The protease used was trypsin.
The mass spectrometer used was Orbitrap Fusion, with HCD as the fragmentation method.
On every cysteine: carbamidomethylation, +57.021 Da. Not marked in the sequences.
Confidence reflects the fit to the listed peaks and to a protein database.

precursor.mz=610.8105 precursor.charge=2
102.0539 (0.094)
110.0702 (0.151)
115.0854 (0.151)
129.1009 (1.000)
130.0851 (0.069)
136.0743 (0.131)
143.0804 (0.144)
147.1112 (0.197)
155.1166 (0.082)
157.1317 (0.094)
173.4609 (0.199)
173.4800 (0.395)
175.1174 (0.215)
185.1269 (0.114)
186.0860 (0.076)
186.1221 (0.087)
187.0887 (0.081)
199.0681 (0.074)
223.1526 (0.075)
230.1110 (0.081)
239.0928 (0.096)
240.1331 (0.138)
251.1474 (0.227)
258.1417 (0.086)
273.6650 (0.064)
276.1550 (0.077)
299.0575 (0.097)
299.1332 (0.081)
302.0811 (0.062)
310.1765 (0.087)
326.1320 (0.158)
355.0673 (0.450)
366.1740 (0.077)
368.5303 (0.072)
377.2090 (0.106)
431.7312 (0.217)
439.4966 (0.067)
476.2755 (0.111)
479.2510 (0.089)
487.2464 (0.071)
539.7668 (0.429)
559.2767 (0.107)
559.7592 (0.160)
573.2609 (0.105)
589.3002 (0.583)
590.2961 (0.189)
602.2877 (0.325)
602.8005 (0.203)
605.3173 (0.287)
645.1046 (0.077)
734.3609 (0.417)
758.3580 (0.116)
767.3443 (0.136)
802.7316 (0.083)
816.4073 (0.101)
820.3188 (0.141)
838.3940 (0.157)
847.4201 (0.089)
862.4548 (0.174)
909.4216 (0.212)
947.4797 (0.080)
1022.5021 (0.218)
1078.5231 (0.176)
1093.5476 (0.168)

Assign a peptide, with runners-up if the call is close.
(+43.01)-VSEKEEVTTR, highly likely

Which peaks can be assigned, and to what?
mz,ion
102.05,imm. E
115.09,a(1)
143.08,b(1)
175.12,y(1)
230.11,b(2)
377.21,y(3)
431.73,y(7)^2
476.28,y(4)
487.25,b(4)
539.77,y(9)^2
602.29,prec-17^2
605.32,y(5)
734.36,y(6)
862.45,y(7)
1078.52,y(9)

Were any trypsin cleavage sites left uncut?
1 altogether: after K4.